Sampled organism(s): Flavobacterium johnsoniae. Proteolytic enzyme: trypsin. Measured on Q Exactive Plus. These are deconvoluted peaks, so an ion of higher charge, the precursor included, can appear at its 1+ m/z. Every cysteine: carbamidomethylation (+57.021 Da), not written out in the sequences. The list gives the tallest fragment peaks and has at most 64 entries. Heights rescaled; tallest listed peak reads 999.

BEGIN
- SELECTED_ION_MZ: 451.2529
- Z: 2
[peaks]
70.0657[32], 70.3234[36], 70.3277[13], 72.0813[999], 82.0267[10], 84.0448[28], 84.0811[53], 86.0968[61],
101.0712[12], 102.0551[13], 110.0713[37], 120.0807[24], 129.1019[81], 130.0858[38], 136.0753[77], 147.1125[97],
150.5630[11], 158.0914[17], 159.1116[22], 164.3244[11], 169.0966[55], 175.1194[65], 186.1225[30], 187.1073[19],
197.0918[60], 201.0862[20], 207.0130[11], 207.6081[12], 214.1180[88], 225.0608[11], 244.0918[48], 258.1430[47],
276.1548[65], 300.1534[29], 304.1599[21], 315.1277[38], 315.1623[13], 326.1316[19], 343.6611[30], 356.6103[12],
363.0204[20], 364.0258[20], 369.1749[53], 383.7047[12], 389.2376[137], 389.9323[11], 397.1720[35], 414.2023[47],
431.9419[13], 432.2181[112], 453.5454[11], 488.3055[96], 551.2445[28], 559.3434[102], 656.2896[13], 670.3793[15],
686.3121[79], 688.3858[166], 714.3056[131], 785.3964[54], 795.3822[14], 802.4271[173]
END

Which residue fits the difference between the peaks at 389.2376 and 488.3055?
Observed difference: 99.0679. Matching residue: valine (V). Residue mass: 99.0684.

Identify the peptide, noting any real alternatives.
#1 VNEAVLEK 0.99

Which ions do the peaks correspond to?
72.0813: imm. V
84.0448: imm. E-H2O
84.0811: imm. K-NH3
86.0968: imm. L/I
102.0551: imm. E
129.1019: y1-H2O
130.0858: y1-NH3
147.1125: y1
186.1225: a2
197.0918: b2-NH3
201.0862: int. EA
214.1180: b2
244.0918: int. NE
258.1430: y2-H2O
276.1548: y2
300.1534: int. EAV
315.1277: int. NEA
315.1623: a3
326.1316: b3-NH3
389.2376: y3
397.1720: b4-NH3
488.3055: y4
559.3434: y5
670.3793: y6-H2O
688.3858: y6
785.3964: y7-NH3
802.4271: y7

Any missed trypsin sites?
Missed sites: 0.

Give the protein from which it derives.
GldJ (gldJ, Q8KRM8), residues 183 to 190 (not unique: other genes encoding it, 1).